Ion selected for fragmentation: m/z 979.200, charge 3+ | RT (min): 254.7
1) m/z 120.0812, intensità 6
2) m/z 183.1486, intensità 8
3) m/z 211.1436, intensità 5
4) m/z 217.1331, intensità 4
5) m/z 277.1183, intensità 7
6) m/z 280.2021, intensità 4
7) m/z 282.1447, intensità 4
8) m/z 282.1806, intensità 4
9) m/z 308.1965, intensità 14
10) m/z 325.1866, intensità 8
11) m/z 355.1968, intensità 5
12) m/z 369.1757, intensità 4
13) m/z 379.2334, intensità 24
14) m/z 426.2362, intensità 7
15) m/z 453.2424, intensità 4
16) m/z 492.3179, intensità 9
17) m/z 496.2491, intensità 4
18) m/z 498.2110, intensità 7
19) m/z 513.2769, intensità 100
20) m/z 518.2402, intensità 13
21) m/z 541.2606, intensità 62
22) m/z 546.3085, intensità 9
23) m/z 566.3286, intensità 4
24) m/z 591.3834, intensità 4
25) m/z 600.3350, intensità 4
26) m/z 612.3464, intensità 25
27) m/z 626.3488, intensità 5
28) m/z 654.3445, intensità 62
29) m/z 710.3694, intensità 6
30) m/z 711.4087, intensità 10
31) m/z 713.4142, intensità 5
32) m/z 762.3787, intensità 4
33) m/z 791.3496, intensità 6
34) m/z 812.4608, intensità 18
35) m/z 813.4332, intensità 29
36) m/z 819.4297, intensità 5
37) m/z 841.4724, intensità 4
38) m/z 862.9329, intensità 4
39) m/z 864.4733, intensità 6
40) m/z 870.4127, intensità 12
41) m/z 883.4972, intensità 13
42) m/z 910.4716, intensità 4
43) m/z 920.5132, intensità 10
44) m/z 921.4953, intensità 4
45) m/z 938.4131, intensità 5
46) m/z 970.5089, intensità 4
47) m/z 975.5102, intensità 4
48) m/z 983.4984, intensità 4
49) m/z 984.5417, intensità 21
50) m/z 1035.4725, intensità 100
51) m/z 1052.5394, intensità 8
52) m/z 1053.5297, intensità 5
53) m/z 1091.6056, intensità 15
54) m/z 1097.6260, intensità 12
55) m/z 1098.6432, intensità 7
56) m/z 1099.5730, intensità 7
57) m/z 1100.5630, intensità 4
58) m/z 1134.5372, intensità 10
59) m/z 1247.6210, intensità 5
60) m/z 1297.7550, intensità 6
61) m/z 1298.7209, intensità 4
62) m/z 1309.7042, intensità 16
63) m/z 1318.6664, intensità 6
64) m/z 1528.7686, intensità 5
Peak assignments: 513.2769 y5, 612.3464 y6, 711.4087 y7, 812.4608 y8, 883.4972 y9, 984.5417 y10, 1097.6260 y11, 1297.7550 y13, 496.2491 y5-NH3, 282.1447 internal PPS, 325.1866 internal PIN, 654.3445 internal PINISE
Hits: {"[+42.0106]-VGSAADIPINISETDLSLLTATVVPPSGR": "90%"}
Modified residues: acetylation on the N-terminus; Formula: C128H215N33O45; Calculated mass: 2934.5550 Da; Taxon: Homo sapiens; Precursor neutral mass: 2934.578 Da; Residues the ladder does not order: V1-L16, S17-L18, P25-R29

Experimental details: The sample analysed here came from Homo sapiens. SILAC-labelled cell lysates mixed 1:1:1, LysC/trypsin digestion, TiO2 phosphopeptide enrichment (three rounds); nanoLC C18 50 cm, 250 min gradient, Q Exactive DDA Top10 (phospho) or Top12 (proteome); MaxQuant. Recorded for this sample: strain: HCT116; material: cells; medium: SILAC RPMI 1640 with dialysed fetal bovine serum; method: triple SILAC, Q Exactive DDA Top12 proteome. The proteins were cleaved with trypsin. The method of fragmentation was HCD.